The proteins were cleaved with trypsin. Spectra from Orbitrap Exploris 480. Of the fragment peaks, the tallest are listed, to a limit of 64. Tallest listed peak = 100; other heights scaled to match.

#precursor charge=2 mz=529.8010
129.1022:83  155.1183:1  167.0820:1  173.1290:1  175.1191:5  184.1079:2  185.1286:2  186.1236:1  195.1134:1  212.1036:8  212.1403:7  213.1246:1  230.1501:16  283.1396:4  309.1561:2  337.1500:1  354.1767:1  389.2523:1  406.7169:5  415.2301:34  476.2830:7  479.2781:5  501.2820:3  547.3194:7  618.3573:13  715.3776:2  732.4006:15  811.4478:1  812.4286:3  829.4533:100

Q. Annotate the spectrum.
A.
m/z 175.1191: y1
m/z 184.1079: PN-CO internal
m/z 212.1036: PN internal
m/z 212.1403: b2-H2O
m/z 213.1246: b2-NH3
m/z 230.1501: b2
m/z 283.1396: PNA internal
m/z 354.1767: PNAA internal
m/z 389.2523: y3
m/z 406.7169: y8-NH3^2+
m/z 415.2301: y8^2+
m/z 476.2830: y4
m/z 479.2781: y9^2+
m/z 547.3194: y5
m/z 618.3573: y6
m/z 715.3776: y7-NH3
m/z 732.4006: y7
m/z 811.4478: y8-H2O
m/z 812.4286: y8-NH3
m/z 829.4533: y8

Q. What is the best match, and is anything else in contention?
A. TKPNAASTLR 99%

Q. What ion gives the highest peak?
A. The ion observed at m/z 829.4533 is y8. It represents the last 8 residues (PNAASTLR), charge 1+.

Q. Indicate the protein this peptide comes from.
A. Vitellogenin domain-containing protein (apobb.1, A0A8C4GX89), residues 3137 to 3146; the same sequence is also encoded elsewhere (other genes: 1).

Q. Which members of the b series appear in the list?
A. b2.

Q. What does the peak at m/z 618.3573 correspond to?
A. Identity of m/z 618.3573: y6 - the last 6 residues (AASTLR), charge 1+.